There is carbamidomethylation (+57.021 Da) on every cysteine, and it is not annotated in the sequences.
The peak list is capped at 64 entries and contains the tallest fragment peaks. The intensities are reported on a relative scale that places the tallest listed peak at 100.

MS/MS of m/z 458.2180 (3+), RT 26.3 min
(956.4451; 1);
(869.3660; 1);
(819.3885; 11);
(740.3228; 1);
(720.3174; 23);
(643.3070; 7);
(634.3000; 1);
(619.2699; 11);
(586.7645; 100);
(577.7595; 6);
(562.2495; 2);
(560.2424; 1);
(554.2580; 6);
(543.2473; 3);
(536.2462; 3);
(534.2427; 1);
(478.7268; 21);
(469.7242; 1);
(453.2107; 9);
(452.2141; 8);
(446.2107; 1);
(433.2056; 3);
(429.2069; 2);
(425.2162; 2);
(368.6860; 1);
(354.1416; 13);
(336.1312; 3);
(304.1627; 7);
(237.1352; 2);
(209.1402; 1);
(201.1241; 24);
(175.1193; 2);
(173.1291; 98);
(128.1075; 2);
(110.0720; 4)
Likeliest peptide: SLSEHVTGEEER 0.99
Formula: C55H89N17O24
Calculated mass: 1371.6266 Da
Intensity explained: 98%
Source protein: Integrin alpha-9 (ITGA9, Q13797)
Taxon: Homo sapiens
Order not fixed by the main ion series: none
Interpreted peaks:
| m/z | ion |
|---|---|
| 110.0720 | imm H |
| 173.1291 | a2 |
| 175.1193 | y1 |
| 201.1241 | b2 |
| 209.1402 | int(HV-CO) |
| 237.1352 | int(HV) |
| 304.1627 | y2 |
| 336.1312 | int(SEH-H2O) |
| 354.1416 | int(SEH) |
| 368.6860 | b7-H2O++ |
| 429.2069 | y11+++ |
| 433.2056 | y3 |
| 452.2141 | parent-H2O+++ |
| 453.2107 | int(SEHV) |
| 469.7242 | y8-H2O++ |
| 478.7268 | y8++ |
| 534.2427 | y9-H2O++ |
| 536.2462 | b5-H2O |
| 543.2473 | y9++ |
| 554.2580 | b5 |
| 562.2495 | y4 |
| 577.7595 | y10-H2O++ |
| 586.7645 | y10++ |
| 619.2699 | y5 |
| 634.3000 | y11-H2O++ |
| 643.3070 | y11++ |
| 720.3174 | y6 |
| 819.3885 | y7 |
| 956.4451 | y8 |

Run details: Species sampled: Homo sapiens. How were the ions fragmented? By HCD.